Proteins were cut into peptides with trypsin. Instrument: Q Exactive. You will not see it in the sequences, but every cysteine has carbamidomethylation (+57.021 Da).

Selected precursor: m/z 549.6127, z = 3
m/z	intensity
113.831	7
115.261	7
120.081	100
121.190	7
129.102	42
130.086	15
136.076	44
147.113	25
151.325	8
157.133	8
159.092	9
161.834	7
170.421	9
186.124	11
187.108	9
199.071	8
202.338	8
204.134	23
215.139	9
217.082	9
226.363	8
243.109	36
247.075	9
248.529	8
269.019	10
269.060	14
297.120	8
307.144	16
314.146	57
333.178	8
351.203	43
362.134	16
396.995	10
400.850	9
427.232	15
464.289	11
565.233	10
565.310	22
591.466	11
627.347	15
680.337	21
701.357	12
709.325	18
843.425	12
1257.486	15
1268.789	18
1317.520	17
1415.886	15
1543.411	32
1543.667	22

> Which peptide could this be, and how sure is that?
NQALVFMDTYIFGK
Confidence: confident, 99%

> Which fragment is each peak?
120.081 imm F | 129.102 y1-H2O | 130.086 y1-NH3 | 136.076 imm Y | 147.113 y1 | 186.124 y2-H2O | 187.108 y2-NH3 | 199.071 internal-DT-H2O | 204.134 y2 | 217.082 internal-DT | 243.109 b2 | 247.075 internal-MD | 297.120 b3-NH3 | 314.146 b3 | 351.203 y3 | 427.232 b4 | 464.289 y4 | 627.347 y5 | 843.425 y7

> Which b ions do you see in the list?
b2, b3 and b4.

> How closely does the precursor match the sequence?
Theoretical m/z = 549.6131, thus error = -0.7 ppm.

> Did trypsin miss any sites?
None were missed.